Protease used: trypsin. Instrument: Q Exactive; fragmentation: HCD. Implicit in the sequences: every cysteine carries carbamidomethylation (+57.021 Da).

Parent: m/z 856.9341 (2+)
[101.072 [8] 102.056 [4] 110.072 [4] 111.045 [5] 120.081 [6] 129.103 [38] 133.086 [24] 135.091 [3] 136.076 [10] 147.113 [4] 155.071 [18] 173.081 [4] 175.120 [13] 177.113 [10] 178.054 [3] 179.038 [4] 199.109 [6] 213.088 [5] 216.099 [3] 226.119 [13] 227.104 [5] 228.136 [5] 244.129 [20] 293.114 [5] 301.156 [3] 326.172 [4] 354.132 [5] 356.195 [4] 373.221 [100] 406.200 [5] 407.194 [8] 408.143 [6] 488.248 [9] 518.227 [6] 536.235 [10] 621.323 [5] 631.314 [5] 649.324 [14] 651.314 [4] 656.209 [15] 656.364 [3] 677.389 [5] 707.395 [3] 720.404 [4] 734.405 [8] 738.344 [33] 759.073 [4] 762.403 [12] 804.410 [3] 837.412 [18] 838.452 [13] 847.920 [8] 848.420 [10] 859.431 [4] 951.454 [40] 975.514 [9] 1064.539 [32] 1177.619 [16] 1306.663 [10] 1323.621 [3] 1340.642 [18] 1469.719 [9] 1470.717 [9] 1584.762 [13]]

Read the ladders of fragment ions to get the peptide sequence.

Given a precursor m/z of 856.9341 and a charge of 2+, the neutral mass equals 1711.854 Da.

Series: y; read from: C-terminus; start: water plus a proton (19.018):
y1 175.120: +156.102 = R
y3 373.221: +198.101 = a gap (could be P + T, in either order)
y4 488.248: +115.027 = D
y5 651.314: +163.066 = Y
y6 738.344: +87.030 = S
y7 837.412: +99.068 = V
y8 951.454: +114.042 = N
y9 1064.539: +113.085 = L/I
y10 1177.619: +113.080 = L/I
y11 1306.663: +129.044 = E
y12 1469.719: +163.056 = Y
y13 1584.762: +115.043 = D
Delta (MH+ - last y): 128.10 = K

b series, N-terminal end first, starting from the mass of a proton (1.007):
b2 244.129: +243.122 = a gap (could be D + K, or R + S, in either order)
b3 407.194: +163.065 = Y
b4 536.235: +129.041 = E
b5 649.324: +113.089 = L/I
b6 762.403: +113.079 = L/I
b8 975.514: +213.111 = a gap (could be G + R, or N + V, in either order)
b(n) 1340.642: +365.128 = a gap that this step does not resolve
Step from the final b ion to the whole peptide (MH+ - H2O): 354.21 = a gap that this step does not resolve

Sequence with mass gaps: KDYELLNVSYD{198.101}R. I and L are not distinguished.

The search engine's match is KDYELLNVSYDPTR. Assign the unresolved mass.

198.101 Da is PT, whose residues add up to 198.100.
The peptide's calculated mass is 1711.842 Da.

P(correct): 0.99
Fragment ions: 175.12 y1, 373.22 y3, 488.25 y4, 651.31 y5, 738.34 y6, 837.41 y7, 951.45 y8, 1064.54 y9, 1177.62 y10, 1306.66 y11, 1469.72 y12, 1584.76 y13, 244.13 b2, 407.19 b3, 536.24 b4, 649.32 b5, 762.40 b6, 975.51 b8, 1340.64 b11, 356.20 y3-NH3, 226.12 b2-H2O, 227.10 b2-NH3, 518.23 b4-H2O, 631.31 b5-H2O, 859.43 b7-NH3, 1323.62 b11-NH3, 621.32 a5, 734.41 a6, 847.92 precursor-H2O²⁺, 848.42 precursor-NH3²⁺, 199.11 int. PT, 213.09 int. DP, 228.14 int. LN, 293.11 int. YE, 406.20 int. YEL, 408.14 int. DYE, 102.06 E immonium, 136.08 Y immonium, 1470.72 y12 M+1